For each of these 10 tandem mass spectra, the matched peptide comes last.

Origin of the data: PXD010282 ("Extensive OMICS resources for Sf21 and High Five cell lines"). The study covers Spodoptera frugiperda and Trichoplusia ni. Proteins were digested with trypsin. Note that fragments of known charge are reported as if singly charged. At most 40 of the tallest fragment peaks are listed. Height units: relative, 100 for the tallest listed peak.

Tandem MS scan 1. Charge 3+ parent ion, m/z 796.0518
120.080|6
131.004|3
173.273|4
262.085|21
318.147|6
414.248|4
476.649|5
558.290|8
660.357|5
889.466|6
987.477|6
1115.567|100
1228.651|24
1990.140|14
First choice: TC[Carbamidomethyl]FFEGGM[Oxidation]LVLPETQDELRK, fairly confident
Peak labels:
660.357 → y5
889.466 → y7
1115.567 → y9
558.290 → y9^2
1228.651 → y10
262.085 → b2
318.147 → internal-GM[Oxidation]L
120.080 → F immonium

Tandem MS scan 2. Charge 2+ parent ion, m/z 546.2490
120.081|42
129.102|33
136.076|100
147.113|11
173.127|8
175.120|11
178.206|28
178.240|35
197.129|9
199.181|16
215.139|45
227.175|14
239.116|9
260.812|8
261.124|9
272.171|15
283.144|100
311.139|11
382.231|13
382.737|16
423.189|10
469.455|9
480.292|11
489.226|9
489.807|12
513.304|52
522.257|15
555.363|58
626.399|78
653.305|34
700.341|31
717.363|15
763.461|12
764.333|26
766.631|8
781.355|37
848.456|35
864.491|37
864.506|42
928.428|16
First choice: YFQMVM[Oxidation]EK, confident
Peak labels:
147.113 → y1
423.189 → y3
522.257 → y4
653.305 → y5
781.355 → y6
928.428 → y7
311.139 → b2
129.102 → y1-H2O
717.363 → y6-CH4SO
764.333 → y6-NH3
283.144 → a2
120.081 → F immonium
136.076 → Y immonium

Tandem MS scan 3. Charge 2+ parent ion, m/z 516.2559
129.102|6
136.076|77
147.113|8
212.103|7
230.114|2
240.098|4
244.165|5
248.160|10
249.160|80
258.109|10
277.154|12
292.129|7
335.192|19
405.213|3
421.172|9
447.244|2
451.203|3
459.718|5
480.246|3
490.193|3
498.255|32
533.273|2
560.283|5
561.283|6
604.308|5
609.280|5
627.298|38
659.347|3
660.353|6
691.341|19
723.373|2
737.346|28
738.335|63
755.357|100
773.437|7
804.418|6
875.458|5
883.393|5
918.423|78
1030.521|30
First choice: LYQEYSTK, confident
Peak labels:
147.113 → y1
248.160 → y2
335.192 → y3
498.255 → y4
627.298 → y5
755.357 → y6
918.423 → y7
459.718 → y7^2
277.154 → b2
405.213 → b3
129.102 → y1-H2O
480.246 → y4-H2O
737.346 → y6-H2O
738.335 → y6-NH3
451.203 → y7-NH3^2
249.160 → a2
230.114 → internal-QE-CO
240.098 → internal-QE-H2O
258.109 → internal-QE
292.129 → internal-YQ
421.172 → internal-YQE
136.076 → Y immonium

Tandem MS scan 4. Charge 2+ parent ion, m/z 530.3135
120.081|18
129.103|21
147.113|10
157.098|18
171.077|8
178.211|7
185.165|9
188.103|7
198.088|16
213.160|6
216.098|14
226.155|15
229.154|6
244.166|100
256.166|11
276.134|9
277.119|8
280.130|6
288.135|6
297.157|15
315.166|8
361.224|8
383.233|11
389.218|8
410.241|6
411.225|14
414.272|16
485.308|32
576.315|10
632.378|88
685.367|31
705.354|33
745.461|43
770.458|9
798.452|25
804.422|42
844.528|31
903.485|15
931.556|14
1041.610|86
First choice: QSVIFAGLPK, confident
Peak labels:
147.113 → y1
244.166 → y2
414.272 → y4
485.308 → y5
632.378 → y6
745.461 → y7
844.528 → y8
931.556 → y9
216.098 → b2
315.166 → b3
129.103 → y1-H2O
226.155 → y2-H2O
198.088 → b2-H2O
297.157 → b3-H2O
410.241 → b4-H2O
411.225 → b4-NH3
685.367 → b7-H2O
798.452 → b8-H2O
188.103 → a2
185.165 → internal-VI-CO
213.160 → internal-VI
276.134 → internal-FAG
389.218 → internal-IFAG
120.081 → F immonium

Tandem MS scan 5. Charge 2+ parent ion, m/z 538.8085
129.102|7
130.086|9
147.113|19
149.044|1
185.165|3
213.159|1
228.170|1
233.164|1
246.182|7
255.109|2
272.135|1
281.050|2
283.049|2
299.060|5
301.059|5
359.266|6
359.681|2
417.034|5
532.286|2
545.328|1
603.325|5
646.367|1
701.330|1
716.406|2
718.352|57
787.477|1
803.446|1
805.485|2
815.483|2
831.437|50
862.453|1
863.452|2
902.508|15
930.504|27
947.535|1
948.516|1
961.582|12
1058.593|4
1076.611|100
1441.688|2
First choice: DRFLADLVK, confident
Peak labels:
147.113 → y1
246.182 → y2
359.266 → y3
545.328 → y5
805.485 → y7
961.582 → y8
272.135 → b2
532.286 → b4
603.325 → b5
718.352 → b6
359.681 → b6^2
831.437 → b7
930.504 → b8
129.102 → y1-H2O
130.086 → y1-NH3
228.170 → y2-H2O
787.477 → y7-H2O
255.109 → b2-NH3
701.330 → b6-NH3
803.446 → a7
902.508 → a8
1076.611 → prec
185.165 → internal-LV-CO
213.159 → internal-LV

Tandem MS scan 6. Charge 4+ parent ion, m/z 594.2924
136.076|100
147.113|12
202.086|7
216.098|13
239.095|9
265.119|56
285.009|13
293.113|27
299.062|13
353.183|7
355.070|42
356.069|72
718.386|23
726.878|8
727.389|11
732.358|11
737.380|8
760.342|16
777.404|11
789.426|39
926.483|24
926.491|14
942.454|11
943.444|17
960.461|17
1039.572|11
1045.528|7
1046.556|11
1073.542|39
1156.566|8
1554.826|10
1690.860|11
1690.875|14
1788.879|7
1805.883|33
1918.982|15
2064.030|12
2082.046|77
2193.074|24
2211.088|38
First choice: YEYLDHTADVQLHAWGNTLK, confident
Peak labels:
147.113 → y1
718.386 → y6
789.426 → y7
926.483 → y8
1039.572 → y9
726.878 → y13^2
777.404 → y14^2
1690.860 → y15
1805.883 → y16
1918.982 → y17
2082.046 → y18
2211.088 → y19
293.113 → b2
1788.879 → y16-NH3
2064.030 → y18-H2O
2193.074 → y19-H2O
265.119 → a2
216.098 → internal-NT
136.076 → Y immonium

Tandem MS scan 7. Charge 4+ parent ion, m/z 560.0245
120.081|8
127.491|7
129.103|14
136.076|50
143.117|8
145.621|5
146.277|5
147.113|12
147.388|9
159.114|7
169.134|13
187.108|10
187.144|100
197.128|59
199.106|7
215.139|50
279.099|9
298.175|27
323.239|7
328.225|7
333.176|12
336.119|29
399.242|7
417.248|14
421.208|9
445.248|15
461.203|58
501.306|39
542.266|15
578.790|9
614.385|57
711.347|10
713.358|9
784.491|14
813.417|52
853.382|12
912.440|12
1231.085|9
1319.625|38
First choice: TLLSVEQM[Oxidation]YEDVSQDHAKK, fairly confident
Peak labels:
147.113 → y1
813.417 → y7
578.790 → y10^2
1319.625 → y11
215.139 → b2
328.225 → b3
129.103 → y1-H2O
853.382 → y14-H2O^2
197.128 → b2-H2O
187.144 → a2
159.114 → internal-SV-CO
187.108 → internal-SV
136.076 → Y immonium

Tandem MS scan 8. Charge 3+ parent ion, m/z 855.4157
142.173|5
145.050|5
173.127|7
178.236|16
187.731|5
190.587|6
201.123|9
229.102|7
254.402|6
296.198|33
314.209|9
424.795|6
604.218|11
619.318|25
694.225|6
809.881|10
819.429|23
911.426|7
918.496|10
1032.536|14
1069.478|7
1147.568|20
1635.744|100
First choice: LSILTNTGEPMEMDNVTVSNRDK, fairly confident
Peak labels:
619.318 → y5
819.429 → y7
918.496 → y8
1032.536 → y9
1147.568 → y10
1635.744 → y14
911.426 → y16^2
1069.478 → y19^2
201.123 → b2
314.209 → b3
296.198 → b3-H2O
173.127 → a2
229.102 → internal-PM

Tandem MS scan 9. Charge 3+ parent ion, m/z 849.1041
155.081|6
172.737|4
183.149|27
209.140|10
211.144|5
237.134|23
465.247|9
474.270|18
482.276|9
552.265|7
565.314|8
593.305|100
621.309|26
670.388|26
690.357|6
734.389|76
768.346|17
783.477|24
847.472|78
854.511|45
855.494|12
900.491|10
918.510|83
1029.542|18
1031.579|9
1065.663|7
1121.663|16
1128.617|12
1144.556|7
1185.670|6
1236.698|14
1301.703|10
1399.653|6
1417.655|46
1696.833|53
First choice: HVLDQPPLEDTDGPIALIM[Oxidation]TPTR, confident
Peak labels:
474.270 → y4
621.309 → y5
734.389 → y6
847.472 → y7
918.510 → y8
1031.579 → y9
1185.670 → y11
237.134 → b2
465.247 → b4
593.305 → b5
690.357 → b6
900.491 → b8
1029.542 → b9
1144.556 → b10
1417.655 → b13
670.388 → y6-CH4SO
783.477 → y7-CH4SO
854.511 → y8-CH4SO
1121.663 → y11-CH4SO
1236.698 → y12-CH4SO
1399.653 → b13-H2O
209.140 → a2
565.314 → a5
155.081 → internal-GP
183.149 → internal-PL-CO
211.144 → internal-PL
552.265 → internal-PPLED

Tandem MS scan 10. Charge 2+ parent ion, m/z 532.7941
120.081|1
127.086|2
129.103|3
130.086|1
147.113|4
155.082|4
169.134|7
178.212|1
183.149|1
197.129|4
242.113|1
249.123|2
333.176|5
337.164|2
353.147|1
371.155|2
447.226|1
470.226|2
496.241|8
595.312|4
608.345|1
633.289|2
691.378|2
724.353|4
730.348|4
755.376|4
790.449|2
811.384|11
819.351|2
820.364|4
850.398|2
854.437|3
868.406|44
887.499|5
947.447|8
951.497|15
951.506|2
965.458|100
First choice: IPVM[Oxidation]YLNAK, fairly confident
Peak labels:
147.113 → y1
608.345 → y5
755.376 → y6
854.437 → y7
951.497 → y8
129.103 → y1-H2O
130.086 → y1-NH3
691.378 → y6-CH4SO
790.449 → y7-CH4SO
887.499 → y8-CH4SO
183.149 → a2